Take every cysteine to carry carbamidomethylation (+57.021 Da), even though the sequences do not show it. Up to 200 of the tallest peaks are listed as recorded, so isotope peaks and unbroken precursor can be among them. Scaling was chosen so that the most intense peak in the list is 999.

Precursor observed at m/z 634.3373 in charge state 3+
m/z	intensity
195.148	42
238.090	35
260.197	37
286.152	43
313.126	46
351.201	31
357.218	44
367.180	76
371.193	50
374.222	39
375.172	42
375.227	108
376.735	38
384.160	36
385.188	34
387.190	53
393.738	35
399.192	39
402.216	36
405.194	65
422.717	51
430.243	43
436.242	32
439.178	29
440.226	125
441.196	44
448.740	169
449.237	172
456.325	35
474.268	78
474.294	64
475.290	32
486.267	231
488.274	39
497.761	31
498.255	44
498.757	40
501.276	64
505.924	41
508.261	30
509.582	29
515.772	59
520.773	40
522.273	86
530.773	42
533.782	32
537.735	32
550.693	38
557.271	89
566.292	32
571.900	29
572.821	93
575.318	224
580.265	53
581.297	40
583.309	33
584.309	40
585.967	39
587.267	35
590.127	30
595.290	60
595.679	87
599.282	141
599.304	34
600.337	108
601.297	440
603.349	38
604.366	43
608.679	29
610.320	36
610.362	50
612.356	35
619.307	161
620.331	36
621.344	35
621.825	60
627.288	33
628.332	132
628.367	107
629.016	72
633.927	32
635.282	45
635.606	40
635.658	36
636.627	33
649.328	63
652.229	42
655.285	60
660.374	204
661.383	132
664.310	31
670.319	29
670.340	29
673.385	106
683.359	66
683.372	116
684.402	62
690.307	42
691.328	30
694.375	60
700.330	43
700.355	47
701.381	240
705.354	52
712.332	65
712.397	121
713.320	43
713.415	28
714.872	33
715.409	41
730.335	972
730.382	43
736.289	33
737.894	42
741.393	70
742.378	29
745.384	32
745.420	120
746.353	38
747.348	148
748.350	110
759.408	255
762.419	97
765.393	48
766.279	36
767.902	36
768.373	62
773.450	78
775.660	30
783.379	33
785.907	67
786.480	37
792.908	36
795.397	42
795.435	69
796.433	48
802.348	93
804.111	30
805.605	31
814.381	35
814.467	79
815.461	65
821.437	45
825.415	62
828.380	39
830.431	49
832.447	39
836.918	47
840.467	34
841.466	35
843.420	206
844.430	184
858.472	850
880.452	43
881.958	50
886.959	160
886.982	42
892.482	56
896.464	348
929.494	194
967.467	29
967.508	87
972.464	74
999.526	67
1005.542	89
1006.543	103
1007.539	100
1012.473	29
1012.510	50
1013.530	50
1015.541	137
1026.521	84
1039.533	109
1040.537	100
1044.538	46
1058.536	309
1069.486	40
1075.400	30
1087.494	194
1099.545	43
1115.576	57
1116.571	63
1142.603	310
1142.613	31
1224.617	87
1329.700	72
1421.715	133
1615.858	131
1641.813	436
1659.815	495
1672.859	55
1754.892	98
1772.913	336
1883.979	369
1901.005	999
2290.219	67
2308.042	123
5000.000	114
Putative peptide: KLADSIMHFPTWVDLK
Probability correct: 99%
Also possible: nothing close
Mods: none
Molecular formula: C89H137N21O23S
Calculated monoisotopic mass: 1899.9917 Da
Error: -0.9 ppm
Explained intensity: 36%
Backbone bonds with an ion: 11 of 15
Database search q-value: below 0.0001
Neutral mass: 1899.990 Da
Order not shown by the fragments: A3-I6, P10-T11
Labelled peaks:
y2	260.197
y3-H2O	357.218
int(PTW-H2O)	367.180
y3	375.227
int(PTW)	385.188
int(LADS)	387.190
b8-NH3²⁺	440.226
b8²⁺	448.740
y4	474.294
b5-NH3	498.255
b9²⁺	522.273
int(PTWVD)	599.282
b6-H2O	610.362
parent-H2O³⁺	628.332
b6	628.367
y5	660.374
y5 iso1	661.383
b12-H2O²⁺	705.354
b7-H2O	741.393
b7-NH3	742.378
b7	759.408
y7-H2O	840.467
y7-H2O iso1	841.466
y7	858.472
y15²⁺	886.959
b8	896.464
y8	1005.542
y8 iso1	1006.543
y8 iso2	1007.539
b9-NH3	1026.521
y9	1142.603
b11-NH3	1224.617
b14	1641.813
y14	1659.815
b15	1754.892
y15	1772.913
parent	1901.005

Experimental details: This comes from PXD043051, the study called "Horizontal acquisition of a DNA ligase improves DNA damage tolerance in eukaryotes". Sampled organism(s): Adineta vaga. Protease for the digest: trypsin. The mass spectrometer used for acquisition was timsTOF Pro.